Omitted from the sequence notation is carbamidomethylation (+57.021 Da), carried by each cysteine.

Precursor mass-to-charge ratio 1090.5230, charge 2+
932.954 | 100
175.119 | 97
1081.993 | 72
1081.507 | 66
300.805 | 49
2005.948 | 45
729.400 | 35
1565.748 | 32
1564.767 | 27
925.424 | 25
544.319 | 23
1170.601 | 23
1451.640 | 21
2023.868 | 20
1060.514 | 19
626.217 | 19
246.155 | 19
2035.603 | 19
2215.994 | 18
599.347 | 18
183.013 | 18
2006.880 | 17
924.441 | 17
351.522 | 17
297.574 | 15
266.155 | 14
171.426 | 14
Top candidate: ISDQCPSSLAIQENANALAR, carrying a sodium ion in place of a proton (+21.982 Da) at an undetermined site
Estimated probability: 0.40
Fragment matches: y1 = 175.119, y2 = 246.155, y5 = 544.319, y7 = 729.400, b5 = 626.217, b13 = 1451.640, parent-H2O^2 = 1081.507

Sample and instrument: The sample originates from Rattus norvegicus. Sample conditions: strain: Sprague-Dawley; material: liver; treatment: disulfiram; dose: 100 mg/kg body weight; medium: standard diet; time: 12 weeks. The proteins underwent trypsin digestion. Fragmentation: HCD; instrument: Q Exactive.